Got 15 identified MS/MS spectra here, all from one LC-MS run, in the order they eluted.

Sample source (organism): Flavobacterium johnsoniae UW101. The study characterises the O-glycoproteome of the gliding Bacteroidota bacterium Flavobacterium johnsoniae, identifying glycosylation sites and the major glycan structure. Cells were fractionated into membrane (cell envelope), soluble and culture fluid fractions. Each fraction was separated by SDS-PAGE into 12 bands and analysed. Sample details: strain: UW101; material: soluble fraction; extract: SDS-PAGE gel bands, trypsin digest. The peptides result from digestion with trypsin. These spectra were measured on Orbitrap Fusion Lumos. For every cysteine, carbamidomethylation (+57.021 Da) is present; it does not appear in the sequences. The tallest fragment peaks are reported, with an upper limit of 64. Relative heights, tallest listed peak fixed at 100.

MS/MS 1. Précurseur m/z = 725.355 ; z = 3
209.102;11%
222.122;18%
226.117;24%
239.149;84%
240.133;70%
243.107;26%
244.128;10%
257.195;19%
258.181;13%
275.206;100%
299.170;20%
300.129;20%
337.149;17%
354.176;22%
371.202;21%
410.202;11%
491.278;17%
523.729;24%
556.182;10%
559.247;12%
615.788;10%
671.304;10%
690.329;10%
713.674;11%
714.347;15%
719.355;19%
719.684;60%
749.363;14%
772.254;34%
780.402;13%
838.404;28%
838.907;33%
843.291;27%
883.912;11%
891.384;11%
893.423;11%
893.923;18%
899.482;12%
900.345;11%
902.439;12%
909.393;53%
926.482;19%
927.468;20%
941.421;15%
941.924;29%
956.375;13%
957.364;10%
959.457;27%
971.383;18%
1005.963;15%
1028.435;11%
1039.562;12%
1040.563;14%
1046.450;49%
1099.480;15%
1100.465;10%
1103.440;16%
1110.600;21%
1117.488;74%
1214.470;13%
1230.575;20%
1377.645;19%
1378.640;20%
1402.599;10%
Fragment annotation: 275.21 (y2) | 491.28 (y4) | 749.36 (y6) | 909.39 (y7) | 1046.45 (y8) | 523.73 (y8^2) | 1117.49 (y9) | 559.25 (y9^2) | 1230.58 (y10) | 615.79 (y10^2) | 1377.65 (y11) | 838.40 (y14^2) | 902.44 (y15^2) | 959.46 (y16^2) | 371.20 (b3) | 257.20 (y2-H2O) | 258.18 (y2-NH3) | 891.38 (y7-H2O) | 1028.44 (y8-H2O) | 1099.48 (y9-H2O) | 1100.47 (y9-NH3) | 893.42 (y15-H2O^2) | 893.92 (y15-NH3^2) | 239.15 (b2-H2O) | 240.13 (b2-NH3) | 354.18 (b3-NH3) | 780.40 (b7-NH3) | 926.48 (b8-H2O) | 927.47 (b8-NH3) | 1039.56 (b9-H2O) | 1110.60 (b10-H2O) | 883.91 (b15-H2O^2) | 941.42 (b16-H2O^2) | 941.92 (b16-NH3^2) | 1005.96 (b17-NH3^2) | 719.36 (prec-H2O^3) | 719.68 (prec-NH3^3) | 209.10 (int(AH)) | 243.11 (int(NQ)) | 244.13 (int(DK)) | 299.17 (int(QGL)) | 300.13 (int(NQG)) | 556.18 (int(HCEE)) | 838.91 (y14^2 M+1) | 1040.56 (b9-H2O M+1) | 1378.64 (y11 M+1)
Peptide: QKNQGLQFIAHCEETDKK (0.99)
Molecular formula: C92H148N28O31S; Share of listed intensity explained: 81%; Organism: Flavobacterium johnsoniae

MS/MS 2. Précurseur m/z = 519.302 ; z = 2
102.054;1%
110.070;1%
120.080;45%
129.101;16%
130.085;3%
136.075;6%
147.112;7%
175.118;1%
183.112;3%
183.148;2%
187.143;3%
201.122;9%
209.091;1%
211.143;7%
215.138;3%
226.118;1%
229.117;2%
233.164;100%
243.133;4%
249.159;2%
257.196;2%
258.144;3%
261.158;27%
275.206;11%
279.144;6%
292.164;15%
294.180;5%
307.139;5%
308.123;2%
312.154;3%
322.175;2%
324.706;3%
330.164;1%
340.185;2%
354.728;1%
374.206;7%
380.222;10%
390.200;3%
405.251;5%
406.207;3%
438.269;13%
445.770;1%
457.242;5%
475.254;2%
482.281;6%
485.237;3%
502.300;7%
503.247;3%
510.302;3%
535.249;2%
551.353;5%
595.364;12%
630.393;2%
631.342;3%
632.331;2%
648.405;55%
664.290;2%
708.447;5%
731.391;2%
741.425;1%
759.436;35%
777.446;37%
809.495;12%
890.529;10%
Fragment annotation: 147.11 (y1) | 275.21 (y2) | 438.27 (y3) | 551.35 (y4) | 648.41 (y5) | 324.71 (y5^2) | 777.45 (y6) | 890.53 (y7) | 445.77 (y7^2) | 261.16 (b2) | 390.20 (b3) | 129.10 (y1-H2O) | 130.09 (y1-NH3) | 257.20 (y2-H2O) | 759.44 (y6-H2O) | 380.22 (y6-H2O^2) | 233.16 (a2) | 510.30 (prec-H2O^2) | 183.15 (int(PL-CO)) | 211.14 (int(PL)) | 215.14 (int(IE-CO)) | 243.13 (int(IE)) | 292.16 (int(YK)) | 322.18 (int(IEP-H2O)) | 340.19 (int(IEP)) | 374.21 (int(PLY)) | 405.25 (int(LYK)) | 502.30 (int(PLYK)) | 503.25 (int(EPLY)) | 102.05 (immonium E) | 120.08 (immonium F) | 136.08 (immonium Y)
Peptide: FIEPLYKK (0.99)
Molecular formula: C52H80N10O12; Share of listed intensity explained: 80%; Organism: Flavobacterium johnsoniae

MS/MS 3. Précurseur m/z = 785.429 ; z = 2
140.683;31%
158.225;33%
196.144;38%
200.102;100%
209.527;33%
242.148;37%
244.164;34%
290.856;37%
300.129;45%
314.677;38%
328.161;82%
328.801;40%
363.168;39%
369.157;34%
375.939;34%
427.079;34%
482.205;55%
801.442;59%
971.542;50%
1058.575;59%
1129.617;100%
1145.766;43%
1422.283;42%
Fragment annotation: 801.44 (y7) | 971.54 (y9) | 1058.58 (y10) | 1129.62 (y11) | 200.10 (b2) | 328.16 (b3) | 242.15 (int(QI)) | 300.13 (int(GNQ))
Peptide: AQQIASGLLEGNQIK (0.90)
Molecular formula: C67H116N20O23; Share of listed intensity explained: 48%; Organism: Flavobacterium johnsoniae

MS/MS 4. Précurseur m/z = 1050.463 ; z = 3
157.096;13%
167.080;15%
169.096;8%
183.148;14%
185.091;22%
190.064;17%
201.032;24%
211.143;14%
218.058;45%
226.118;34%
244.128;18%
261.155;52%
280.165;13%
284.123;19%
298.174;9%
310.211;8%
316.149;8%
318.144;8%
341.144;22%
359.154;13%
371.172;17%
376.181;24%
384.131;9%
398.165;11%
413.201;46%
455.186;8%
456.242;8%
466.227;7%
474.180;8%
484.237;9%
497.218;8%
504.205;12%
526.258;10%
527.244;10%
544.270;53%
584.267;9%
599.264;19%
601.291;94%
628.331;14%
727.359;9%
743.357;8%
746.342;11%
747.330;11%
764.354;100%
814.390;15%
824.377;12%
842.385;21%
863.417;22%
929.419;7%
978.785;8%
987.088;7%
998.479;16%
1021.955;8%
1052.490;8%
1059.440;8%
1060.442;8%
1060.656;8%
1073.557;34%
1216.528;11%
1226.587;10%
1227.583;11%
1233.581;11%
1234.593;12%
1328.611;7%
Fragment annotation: 261.16 (y2) | 376.18 (y3) | 544.27 (y5) | 601.29 (y6) | 764.35 (y7) | 863.42 (y8) | 1073.56 (y10) | 1233.58 (y11) | 218.06 (b2) | 1059.44 (b10) | 1328.61 (b13) | 244.13 (y2-NH3) | 359.15 (y3-NH3) | 526.26 (y5-H2O) | 527.24 (y5-NH3) | 584.27 (y6-NH3) | 746.34 (y7-H2O) | 747.33 (y7-NH3) | 384.13 (b4-H2O) | 497.22 (b5-H2O) | 599.26 (b12-H2O^2) | 190.06 (a2) | 157.10 (int(GV)) | 167.08 (int(PS-H2O)) | 169.10 (int(PA)) | 183.15 (int(PL-CO)) | 185.09 (int(PS)) | 211.14 (int(PL)) | 226.12 (int(GPA)) | 280.17 (int(PSL-H2O)) | 284.12 (int(PAD)) | 298.17 (int(PSL)) | 310.21 (int(PLV)) | 316.15 (int(SLD)) | 318.14 (int(YGP)) | 341.14 (int(GPAD)) | 371.17 (int(CPL)) | 398.17 (int(PADN)) | 413.20 (int(PSLD)) | 474.18 (int(DKDD)) | 484.24 (int(PSLDA)) | 1060.44 (b10 M+1) | 1234.59 (y11 M+1)
Peptide: GCPSLDADKDGVLDKDDDCPLVYGPADNK (0.90)
Molecular formula: C131H205N35O51S2; Share of listed intensity explained: 79%; Organism: Flavobacterium johnsoniae

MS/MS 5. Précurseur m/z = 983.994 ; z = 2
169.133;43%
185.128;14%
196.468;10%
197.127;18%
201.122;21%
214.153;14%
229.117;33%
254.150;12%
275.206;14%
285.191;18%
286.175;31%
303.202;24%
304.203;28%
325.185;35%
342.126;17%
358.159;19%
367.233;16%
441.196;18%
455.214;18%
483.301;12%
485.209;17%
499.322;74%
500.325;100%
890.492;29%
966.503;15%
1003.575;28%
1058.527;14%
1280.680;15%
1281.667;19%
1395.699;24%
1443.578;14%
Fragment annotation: 275.21 (y2) | 890.49 (y8) | 1003.58 (y9) | 1280.68 (y11) | 1395.70 (y12) | 229.12 (b2) | 358.16 (b3) | 441.20 (b4-H2O) | 201.12 (a2)
Peptide: VEETLDNYISNAETLKK (0.90)
Molecular formula: C85H139N21O32; Share of listed intensity explained: 26%; Organism: Flavobacterium johnsoniae

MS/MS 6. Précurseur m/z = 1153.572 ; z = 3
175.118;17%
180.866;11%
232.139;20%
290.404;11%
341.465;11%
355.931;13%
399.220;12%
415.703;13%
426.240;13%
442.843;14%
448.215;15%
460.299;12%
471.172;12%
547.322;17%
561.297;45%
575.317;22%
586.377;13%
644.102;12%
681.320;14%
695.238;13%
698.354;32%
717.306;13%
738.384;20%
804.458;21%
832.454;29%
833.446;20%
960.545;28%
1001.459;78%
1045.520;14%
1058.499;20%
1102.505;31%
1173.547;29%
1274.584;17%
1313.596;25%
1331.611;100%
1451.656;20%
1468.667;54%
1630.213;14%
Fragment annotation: 175.12 (y1) | 232.14 (y2) | 448.22 (y4) | 561.30 (y5) | 1001.46 (y9) | 1102.51 (y10) | 1173.55 (y11) | 1274.58 (y12) | 1331.61 (y13) | 1468.67 (y14) | 575.32 (b5) | 832.45 (b8) | 960.55 (b9) | 1313.60 (y13-H2O) | 1451.66 (y14-NH3) | 547.32 (a5) | 804.46 (a8)
Peptide: KAFEVSGLKPSEIDYINVHGTATPNNDLSEGR (0.90)
Molecular formula: C150H236N42O52; Share of listed intensity explained: 65%; Organism: Flavobacterium johnsoniae

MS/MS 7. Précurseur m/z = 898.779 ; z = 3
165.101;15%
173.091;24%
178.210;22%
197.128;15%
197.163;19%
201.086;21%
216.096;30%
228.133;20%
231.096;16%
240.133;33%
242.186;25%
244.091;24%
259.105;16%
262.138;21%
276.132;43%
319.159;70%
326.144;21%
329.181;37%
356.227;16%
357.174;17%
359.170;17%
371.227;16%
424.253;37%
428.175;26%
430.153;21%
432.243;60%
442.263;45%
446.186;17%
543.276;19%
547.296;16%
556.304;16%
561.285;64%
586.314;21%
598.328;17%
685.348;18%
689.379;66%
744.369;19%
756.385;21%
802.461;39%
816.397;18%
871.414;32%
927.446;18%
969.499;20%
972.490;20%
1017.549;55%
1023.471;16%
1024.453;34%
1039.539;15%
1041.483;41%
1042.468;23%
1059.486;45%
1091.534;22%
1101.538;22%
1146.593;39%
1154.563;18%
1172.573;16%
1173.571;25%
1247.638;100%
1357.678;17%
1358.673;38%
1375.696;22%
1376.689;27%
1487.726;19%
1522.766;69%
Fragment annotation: 262.14 (y2) | 319.16 (y3) | 432.24 (y4) | 561.29 (y5) | 689.38 (y6) | 802.46 (y7) | 1017.55 (y9) | 1146.59 (y10) | 1247.64 (y11) | 1375.70 (y12) | 1522.77 (y13) | 201.09 (b2) | 329.18 (b3) | 442.26 (b4) | 556.30 (b5) | 685.35 (b6) | 756.39 (b7) | 871.41 (b8) | 1059.49 (b10) | 1172.57 (b11) | 543.28 (y5-H2O) | 1357.68 (y12-H2O) | 1358.67 (y12-NH3) | 424.25 (b4-H2O) | 1041.48 (b10-H2O) | 1042.47 (b10-NH3) | 1154.56 (b11-H2O) | 173.09 (a2) | 216.10 (int(SQ)) | 228.13 (int(LN)) | 231.10 (int(TE)) | 242.19 (int(KL)) | 244.09 (int(NE)) | 276.13 (int(FQ)) | 356.23 (int(KLN)) | 357.17 (int(LNE)) | 371.23 (int(EKL)) | 430.15 (int(NEAD)) | 446.19 (int(QTES)) | 1376.69 (y12 M+1)
Peptide: AEKLNEADSTIFQTESQLKELGDK (0.99)
Molecular formula: C115H188N30O44; Share of listed intensity explained: 73%; Organism: Flavobacterium johnsoniae

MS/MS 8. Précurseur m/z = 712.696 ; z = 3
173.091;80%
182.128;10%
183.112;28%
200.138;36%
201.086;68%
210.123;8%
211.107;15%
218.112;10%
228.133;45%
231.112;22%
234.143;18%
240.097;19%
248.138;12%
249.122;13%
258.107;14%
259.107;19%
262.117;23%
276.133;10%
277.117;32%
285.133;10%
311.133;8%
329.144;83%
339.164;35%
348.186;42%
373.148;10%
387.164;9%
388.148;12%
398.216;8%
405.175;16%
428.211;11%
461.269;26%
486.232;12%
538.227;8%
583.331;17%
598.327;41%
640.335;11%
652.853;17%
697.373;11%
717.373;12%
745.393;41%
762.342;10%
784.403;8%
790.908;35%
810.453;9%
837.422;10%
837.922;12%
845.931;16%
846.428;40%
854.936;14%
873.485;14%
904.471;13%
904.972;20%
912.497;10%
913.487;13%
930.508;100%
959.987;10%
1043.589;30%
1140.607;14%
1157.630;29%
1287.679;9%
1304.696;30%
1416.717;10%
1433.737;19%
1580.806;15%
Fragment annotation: 234.14 (y2) | 348.19 (y3) | 461.27 (y4) | 598.33 (y5) | 745.39 (y6) | 873.49 (y7) | 930.51 (y8) | 1043.59 (y9) | 1157.63 (y10) | 1304.70 (y11) | 652.85 (y11^2) | 1433.74 (y12) | 717.37 (y12^2) | 1580.81 (y13) | 790.91 (y13^2) | 854.94 (y14^2) | 904.47 (y15^2) | 201.09 (b2) | 329.14 (b3) | 428.21 (b4) | 912.50 (y8-H2O) | 913.49 (y8-NH3) | 1140.61 (y10-NH3) | 1287.68 (y11-NH3) | 1416.72 (y12-NH3) | 845.93 (y14-H2O^2) | 846.43 (y14-NH3^2) | 959.99 (y16-NH3^2) | 311.13 (b3-H2O) | 173.09 (a2) | 200.14 (int(QV-CO)) | 228.13 (int(QV)) | 240.10 (int(EQ-H2O)) | 248.14 (int(QF-CO)) | 249.12 (int(FE-CO)) | 258.11 (int(EQ)) | 259.11 (int(FE-H2O)) | 262.12 (int(FN)) | 276.13 (int(QF)) | 277.12 (int(FE)) | 285.13 (int(FH)) | 387.16 (int(QFE-H2O)) | 398.22 (int(FHL)) | 405.18 (int(QFE)) | 538.23 (int(FEFN)) | 904.97 (y15^2 M+1)
Peptide: AEQVQFEFNIGKFHLNSK (0.99)
Molecular formula: C98H146N26O28; Share of listed intensity explained: 82%; Organism: Flavobacterium johnsoniae

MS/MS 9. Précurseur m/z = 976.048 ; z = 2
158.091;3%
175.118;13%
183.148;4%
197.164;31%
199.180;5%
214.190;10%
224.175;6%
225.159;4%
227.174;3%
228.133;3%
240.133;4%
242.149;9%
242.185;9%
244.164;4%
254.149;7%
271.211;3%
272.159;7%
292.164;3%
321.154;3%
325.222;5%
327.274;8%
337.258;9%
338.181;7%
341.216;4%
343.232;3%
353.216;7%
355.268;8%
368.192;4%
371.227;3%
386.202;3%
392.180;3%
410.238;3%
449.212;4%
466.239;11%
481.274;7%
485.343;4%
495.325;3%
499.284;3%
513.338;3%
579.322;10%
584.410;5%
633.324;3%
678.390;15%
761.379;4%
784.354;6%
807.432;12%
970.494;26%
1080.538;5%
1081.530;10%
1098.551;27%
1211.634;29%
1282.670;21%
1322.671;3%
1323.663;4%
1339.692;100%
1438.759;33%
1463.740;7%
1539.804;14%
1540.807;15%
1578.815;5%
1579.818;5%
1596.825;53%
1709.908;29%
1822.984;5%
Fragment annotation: 175.12 (y1) | 338.18 (y2) | 466.24 (y3) | 579.32 (y4) | 678.39 (y5) | 807.43 (y6) | 970.49 (y7) | 1098.55 (y8) | 1211.63 (y9) | 1282.67 (y10) | 1339.69 (y11) | 1438.76 (y12) | 1539.80 (y13) | 1596.83 (y14) | 1709.91 (y15) | 1822.98 (y16) | 242.19 (b2) | 355.27 (b3) | 513.34 (b5) | 158.09 (y1-NH3) | 321.15 (y2-NH3) | 449.21 (y3-NH3) | 1080.54 (y8-H2O) | 1081.53 (y8-NH3) | 633.32 (y10-NH3^2) | 1322.67 (y11-NH3) | 1578.82 (y14-H2O) | 224.18 (b2-H2O) | 225.16 (b2-NH3) | 337.26 (b3-H2O) | 495.33 (b5-H2O) | 214.19 (a2) | 327.27 (a3) | 485.34 (a5) | 199.18 (int(II-CO)) | 227.17 (int(II)) | 228.13 (int(VGA)) | 242.15 (int(LQ)) | 254.15 (int(IGT-H2O)) | 272.16 (int(IGT)) | 341.22 (int(VIQ)) | 371.23 (int(IGTV)) | 392.18 (int(YEV)) | 1323.66 (y11-NH3 M+1) | 1540.81 (y13 M+1) | 1579.82 (y14-H2O M+1)
Peptide: KIIGTVGALQYEVIQYR (0.99)
Molecular formula: C90H147N23O25; Share of listed intensity explained: 84%; Organism: Flavobacterium johnsoniae

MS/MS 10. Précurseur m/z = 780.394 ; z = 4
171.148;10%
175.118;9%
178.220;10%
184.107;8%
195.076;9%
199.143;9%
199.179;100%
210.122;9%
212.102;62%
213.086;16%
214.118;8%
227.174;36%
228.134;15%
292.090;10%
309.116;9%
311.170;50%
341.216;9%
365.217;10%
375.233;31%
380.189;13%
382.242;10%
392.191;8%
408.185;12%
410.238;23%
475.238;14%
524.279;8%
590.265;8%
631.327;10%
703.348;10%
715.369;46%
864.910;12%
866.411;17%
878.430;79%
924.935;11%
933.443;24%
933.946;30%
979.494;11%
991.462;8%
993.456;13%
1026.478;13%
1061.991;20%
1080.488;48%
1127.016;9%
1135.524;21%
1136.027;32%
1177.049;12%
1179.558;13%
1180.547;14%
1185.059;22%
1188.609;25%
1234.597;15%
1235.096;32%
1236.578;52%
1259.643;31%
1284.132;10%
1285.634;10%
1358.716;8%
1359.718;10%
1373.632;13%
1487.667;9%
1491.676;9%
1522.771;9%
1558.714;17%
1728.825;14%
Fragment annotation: 175.12 (y1) | 375.23 (y3) | 715.37 (y6) | 878.43 (y7) | 993.46 (y8) | 1080.49 (y9) | 1179.56 (y10) | 1236.58 (y11) | 1373.63 (y12) | 1487.67 (y13) | 1558.71 (y14) | 1728.83 (y16) | 864.91 (y16^2) | 933.44 (y17^2) | 1026.48 (y19^2) | 1061.99 (y20^2) | 1135.52 (y21^2) | 1185.06 (y22^2) | 1234.60 (y23^2) | 1284.13 (y24^2) | 227.17 (b2) | 341.22 (b3) | 924.94 (y17-NH3^2) | 1127.02 (y21-NH3^2) | 199.18 (a2) | 171.15 (int(VV-CO)) | 184.11 (int(NP-CO)) | 199.14 (int(VV)) | 212.10 (int(NP)) | 214.12 (int(NV)) | 228.13 (int(IN)) | 311.17 (int(PNV)) | 410.24 (int(PNVV)) | 933.95 (y17^2 M+1) | 1136.03 (y21^2 M+1) | 1235.10 (y23^2 M+1)
Peptide: IINPNVVVFAADHGIANHGVSDYPQDVTR (0.99)
Molecular formula: C138H212N40O43; Share of listed intensity explained: 74%; Organism: Flavobacterium johnsoniae

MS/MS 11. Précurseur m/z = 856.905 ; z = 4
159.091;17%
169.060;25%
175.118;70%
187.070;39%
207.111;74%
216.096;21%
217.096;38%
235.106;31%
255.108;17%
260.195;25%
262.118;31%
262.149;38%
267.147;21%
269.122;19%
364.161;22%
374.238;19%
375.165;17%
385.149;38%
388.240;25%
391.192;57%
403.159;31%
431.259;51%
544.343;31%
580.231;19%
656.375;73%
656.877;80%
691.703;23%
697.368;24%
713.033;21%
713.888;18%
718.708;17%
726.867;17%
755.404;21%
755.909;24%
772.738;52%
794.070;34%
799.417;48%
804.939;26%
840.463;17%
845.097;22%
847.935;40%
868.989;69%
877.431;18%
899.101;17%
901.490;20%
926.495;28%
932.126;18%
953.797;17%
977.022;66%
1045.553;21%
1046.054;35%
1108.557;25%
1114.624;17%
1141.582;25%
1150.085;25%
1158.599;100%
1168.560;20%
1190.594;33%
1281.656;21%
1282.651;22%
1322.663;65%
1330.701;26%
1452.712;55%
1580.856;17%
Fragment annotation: 175.12 (y1) | 388.24 (y3) | 656.38 (y11^2) | 713.89 (y12^2) | 718.71 (y18^3) | 1190.59 (y20^2) | 794.07 (y20^3) | 187.07 (b2) | 840.46 (y7-NH3) | 1158.60 (y20-CH4SO^2) | 169.06 (b2-H2O) | 403.16 (b4-H2O) | 656.88 (y11^2 M+1)
Peptide: EGFSFFNTDPEHTDKVM(+15.99)DILNNVQLEGRR (0.90)
Molecular formula: C148H226N42O50S; Share of listed intensity explained: 27%; Organism: Flavobacterium johnsoniae

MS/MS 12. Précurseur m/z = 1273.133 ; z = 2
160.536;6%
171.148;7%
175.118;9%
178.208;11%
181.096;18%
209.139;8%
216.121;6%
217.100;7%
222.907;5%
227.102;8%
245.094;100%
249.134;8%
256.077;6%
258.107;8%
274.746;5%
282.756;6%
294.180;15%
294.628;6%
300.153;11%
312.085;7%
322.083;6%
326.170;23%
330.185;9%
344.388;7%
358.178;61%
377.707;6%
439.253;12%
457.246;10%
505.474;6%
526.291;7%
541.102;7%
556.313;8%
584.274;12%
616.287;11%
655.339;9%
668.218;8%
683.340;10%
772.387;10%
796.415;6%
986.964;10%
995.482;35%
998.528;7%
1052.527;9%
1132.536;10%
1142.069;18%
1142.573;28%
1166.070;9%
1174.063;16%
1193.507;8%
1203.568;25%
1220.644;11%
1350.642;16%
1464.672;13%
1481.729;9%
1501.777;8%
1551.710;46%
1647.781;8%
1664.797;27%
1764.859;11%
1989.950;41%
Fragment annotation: 616.29 (y5) | 772.39 (y6) | 1132.54 (y9) | 1203.57 (y10) | 1350.64 (y11) | 1464.67 (y12) | 1551.71 (y13) | 1664.80 (y14) | 1989.95 (y17) | 995.48 (y17^2) | 1174.06 (y20^2) | 556.31 (b5) | 1647.78 (y14-NH3) | 986.96 (y17-NH3^2) | 1142.07 (y20-CH4SO^2) | 171.15 (a2) | 326.17 (int(PEV)) | 358.18 (int(PM(+15.99)L)) | 439.25 (int(LPEV)) | 457.25 (int(VPM(+15.99)L)) | 584.27 (int(PM(+15.99)LPE)) | 683.34 (int(PM(+15.99)LPEV)) | 1142.57 (y20-CH4SO^2 M+1)
Peptide: VVPM(+15.99)LPEVLSNFACSLRPNEEK (0.90)
Molecular formula: C111H181N29O35S2; Share of listed intensity explained: 54%; Organism: Flavobacterium johnsoniae

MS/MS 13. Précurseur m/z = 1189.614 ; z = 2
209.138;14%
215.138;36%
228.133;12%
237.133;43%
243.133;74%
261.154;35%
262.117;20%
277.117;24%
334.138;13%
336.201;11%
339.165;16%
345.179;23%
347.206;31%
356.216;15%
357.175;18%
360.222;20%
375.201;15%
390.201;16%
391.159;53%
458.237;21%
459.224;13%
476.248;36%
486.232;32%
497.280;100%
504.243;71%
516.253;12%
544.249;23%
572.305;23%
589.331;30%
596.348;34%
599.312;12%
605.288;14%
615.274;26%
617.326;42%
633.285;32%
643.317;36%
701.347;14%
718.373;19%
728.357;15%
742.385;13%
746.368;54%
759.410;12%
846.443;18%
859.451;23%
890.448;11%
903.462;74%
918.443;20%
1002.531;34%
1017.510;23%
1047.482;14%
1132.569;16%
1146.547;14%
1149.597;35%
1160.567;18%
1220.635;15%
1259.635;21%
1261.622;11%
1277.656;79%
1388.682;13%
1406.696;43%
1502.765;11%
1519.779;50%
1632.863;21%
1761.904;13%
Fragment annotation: 261.15 (y2) | 360.22 (y3) | 497.28 (y4) | 596.35 (y5) | 759.41 (y6) | 846.44 (y7) | 903.46 (y8) | 1002.53 (y9) | 1149.60 (y10) | 1220.64 (y11) | 1277.66 (y12) | 1406.70 (y13) | 1519.78 (y14) | 1632.86 (y15) | 1761.90 (y16) | 243.13 (b2) | 356.22 (b3) | 617.33 (b6) | 746.37 (b7) | 859.45 (b8) | 742.39 (y6-NH3) | 1132.57 (y10-NH3) | 1259.64 (y12-H2O) | 1388.68 (y13-H2O) | 1502.77 (y14-NH3) | 599.31 (b6-H2O) | 728.36 (b7-H2O) | 215.14 (a2) | 589.33 (a6) | 718.37 (a7) | 209.14 (int(VH-CO)) | 228.13 (int(IGG)) | 237.13 (int(VH)) | 262.12 (int(GGF)) | 277.12 (int(FE)) | 334.14 (int(GFE)) | 336.20 (int(VHV)) | 357.18 (int(EIGG)) | 375.20 (int(IGGF)) | 390.20 (int(FEI)) | 391.16 (int(GGFE))
Peptide: IEIGGFEILEGAFVGSYVHVNK (0.99)
Molecular formula: C111H168N26O32; Share of listed intensity explained: 69%; Organism: Flavobacterium johnsoniae

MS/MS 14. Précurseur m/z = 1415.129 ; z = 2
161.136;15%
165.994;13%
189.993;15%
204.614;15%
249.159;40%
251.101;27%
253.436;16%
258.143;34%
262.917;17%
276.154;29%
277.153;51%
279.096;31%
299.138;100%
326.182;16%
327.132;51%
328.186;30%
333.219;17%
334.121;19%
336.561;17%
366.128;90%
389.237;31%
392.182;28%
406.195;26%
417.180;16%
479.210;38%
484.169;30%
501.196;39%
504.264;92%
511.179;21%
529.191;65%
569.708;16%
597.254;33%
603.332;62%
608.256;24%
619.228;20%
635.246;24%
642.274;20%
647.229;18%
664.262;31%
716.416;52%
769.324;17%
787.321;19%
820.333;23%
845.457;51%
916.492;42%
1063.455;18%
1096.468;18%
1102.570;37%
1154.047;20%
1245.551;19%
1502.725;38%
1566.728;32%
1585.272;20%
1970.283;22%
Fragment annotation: 276.15 (y2) | 389.24 (y3) | 504.26 (y4) | 603.33 (y5) | 716.42 (y6) | 845.46 (y7) | 916.49 (y8) | 1102.57 (y9) | 1566.73 (y13) | 327.13 (b2) | 529.19 (b4) | 258.14 (y2-H2O) | 1502.73 (y13-CH4SO) | 511.18 (b4-H2O) | 787.32 (b6-H2O) | 299.14 (a2) | 501.20 (a4) | 249.16 (int(YL-CO)) | 251.10 (int(YS)) | 277.15 (int(YL)) | 279.10 (int(DY)) | 328.19 (int(IVD)) | 334.12 (int(M(+15.99)W)) | 366.13 (int(YSD)) | 392.18 (int(DYL)) | 406.20 (int(YLE)) | 479.21 (int(SDYL))
Peptide: YYSDYLEETVSETM(+15.99)WAEIVDLEK (0.98)
Molecular formula: C127H185N25O46S; Share of listed intensity explained: 69%; Organism: Flavobacterium johnsoniae

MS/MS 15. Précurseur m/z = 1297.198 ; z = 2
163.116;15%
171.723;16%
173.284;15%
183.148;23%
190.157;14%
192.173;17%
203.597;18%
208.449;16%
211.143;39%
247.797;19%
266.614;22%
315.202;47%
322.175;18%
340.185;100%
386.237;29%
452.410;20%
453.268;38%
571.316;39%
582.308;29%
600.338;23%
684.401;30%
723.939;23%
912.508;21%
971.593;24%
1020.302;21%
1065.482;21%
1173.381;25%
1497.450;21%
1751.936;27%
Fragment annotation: 315.20 (y3) | 386.24 (y4) | 571.32 (y6) | 684.40 (y7) | 912.51 (y9) | 1751.94 (y17) | 340.19 (b3) | 453.27 (b4) | 582.31 (b5) | 322.18 (b3-H2O) | 183.15 (int(IP-CO)) | 211.14 (int(IP)) | 600.34 (int(PLELF))
Peptide: EIPLELFGIQEADLIDIIANAPAK (0.90)
Molecular formula: C119H193N27O37; Share of listed intensity explained: 60%; Organism: Flavobacterium johnsoniae